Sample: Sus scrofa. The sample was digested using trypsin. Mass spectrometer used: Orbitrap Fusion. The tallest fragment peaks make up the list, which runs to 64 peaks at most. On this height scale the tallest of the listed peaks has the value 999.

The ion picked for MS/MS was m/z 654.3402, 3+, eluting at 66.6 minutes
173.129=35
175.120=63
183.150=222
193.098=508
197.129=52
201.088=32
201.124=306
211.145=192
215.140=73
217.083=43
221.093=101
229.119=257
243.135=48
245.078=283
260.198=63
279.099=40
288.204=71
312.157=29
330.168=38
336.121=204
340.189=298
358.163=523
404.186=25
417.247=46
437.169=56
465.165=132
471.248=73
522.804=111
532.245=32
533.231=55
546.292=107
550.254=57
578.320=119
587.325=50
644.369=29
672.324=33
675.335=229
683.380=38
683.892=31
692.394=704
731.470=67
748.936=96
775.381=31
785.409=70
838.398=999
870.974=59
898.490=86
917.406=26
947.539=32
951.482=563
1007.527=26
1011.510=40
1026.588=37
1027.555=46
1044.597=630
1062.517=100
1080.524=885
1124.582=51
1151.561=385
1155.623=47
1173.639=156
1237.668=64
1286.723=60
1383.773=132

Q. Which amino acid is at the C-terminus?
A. Residue: lysine (K).

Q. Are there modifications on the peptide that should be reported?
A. The answer is no.

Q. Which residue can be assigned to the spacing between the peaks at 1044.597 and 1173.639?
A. Between the peaks lies a gap of 129.042, matching glutamate (E), for which the residue mass is 129.043.

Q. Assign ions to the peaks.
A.
- a2+, 193.10
- b2+, 221.09
- y2+, 260.20
- b3+, 336.12
- int EIP, 340.19
- int DEI, 358.16
- a4+, 437.17
- b4+, 465.17
- y9++, 522.80
- y10-H2O++, 578.32
- y10++, 587.33
- int PTDKTE, 672.32
- y12++, 692.39
- y6+, 731.47
- y13++, 748.94
- y15++, 870.97
- y8+, 947.54
- y9-H2O+, 1026.59
- y9+, 1044.60
- y10-H2O+, 1155.62
- y10+, 1173.64
- y11+, 1286.72
- y12+, 1383.77

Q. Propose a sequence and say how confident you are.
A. GYDEIPLEPTDKTEILK
Posterior probability: 99%
Also possible: none